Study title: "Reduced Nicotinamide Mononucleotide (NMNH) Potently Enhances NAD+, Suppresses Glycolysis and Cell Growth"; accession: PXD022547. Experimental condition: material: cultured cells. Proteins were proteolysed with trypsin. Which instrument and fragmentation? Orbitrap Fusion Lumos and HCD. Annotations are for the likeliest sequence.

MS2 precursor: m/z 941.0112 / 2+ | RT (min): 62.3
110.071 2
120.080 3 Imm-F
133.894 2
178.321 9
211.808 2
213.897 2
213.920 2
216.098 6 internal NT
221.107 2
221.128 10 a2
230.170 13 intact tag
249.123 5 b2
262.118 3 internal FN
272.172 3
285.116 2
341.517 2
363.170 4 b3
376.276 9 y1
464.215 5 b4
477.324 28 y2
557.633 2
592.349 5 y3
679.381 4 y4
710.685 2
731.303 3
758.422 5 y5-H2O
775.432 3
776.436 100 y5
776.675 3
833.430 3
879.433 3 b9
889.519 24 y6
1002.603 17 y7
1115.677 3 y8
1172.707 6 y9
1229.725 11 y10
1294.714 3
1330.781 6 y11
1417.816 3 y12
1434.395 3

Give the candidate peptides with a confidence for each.
#1 TFNTSTGGLLLPSDTK[+229.1629] [very high]

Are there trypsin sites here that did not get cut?
Count: 0.

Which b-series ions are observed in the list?
b2, b3, b4 and b9.

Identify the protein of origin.
X-ray repair cross-complementing protein 6 (XRCC6, P12956), residues 302 to 317.